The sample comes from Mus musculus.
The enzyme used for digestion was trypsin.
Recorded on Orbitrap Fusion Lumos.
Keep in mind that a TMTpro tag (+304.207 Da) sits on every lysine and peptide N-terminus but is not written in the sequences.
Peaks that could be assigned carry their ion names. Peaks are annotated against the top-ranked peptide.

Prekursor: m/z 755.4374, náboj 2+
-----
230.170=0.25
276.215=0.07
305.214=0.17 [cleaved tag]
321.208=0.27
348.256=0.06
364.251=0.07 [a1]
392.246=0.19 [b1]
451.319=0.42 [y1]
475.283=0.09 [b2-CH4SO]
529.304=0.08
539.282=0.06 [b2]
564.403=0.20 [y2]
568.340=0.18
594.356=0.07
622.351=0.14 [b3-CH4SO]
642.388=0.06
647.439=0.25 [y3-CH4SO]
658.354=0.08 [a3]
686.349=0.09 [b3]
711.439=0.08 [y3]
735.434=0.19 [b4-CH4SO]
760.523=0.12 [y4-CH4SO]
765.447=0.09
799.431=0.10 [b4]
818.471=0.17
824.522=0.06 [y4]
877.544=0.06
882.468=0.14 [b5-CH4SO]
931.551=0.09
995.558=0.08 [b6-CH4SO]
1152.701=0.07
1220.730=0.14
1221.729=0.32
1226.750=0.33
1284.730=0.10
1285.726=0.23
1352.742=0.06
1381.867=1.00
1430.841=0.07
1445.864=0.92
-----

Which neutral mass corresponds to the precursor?
1508.860 Da, i.e. (m/z − 1.00728) × 2.

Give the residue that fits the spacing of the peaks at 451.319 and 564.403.
The interval measures 113.084 and matches leucine or isoleucine (L/I), residue mass 113.084.

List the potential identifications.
{"SM(+15.99)FLM(+15.99)IK": "99%"}

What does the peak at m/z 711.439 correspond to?
The ion y3 accounts for m/z 711.439: the last 3 residues (MIK), charge 1+.

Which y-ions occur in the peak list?
y1, y2, y3 and y4.

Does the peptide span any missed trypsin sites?
Zero missed sites.

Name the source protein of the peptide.
Dehydrogenase/reductase SDR family member 6 (Bdh2, Q8JZV9), residues 108 to 114.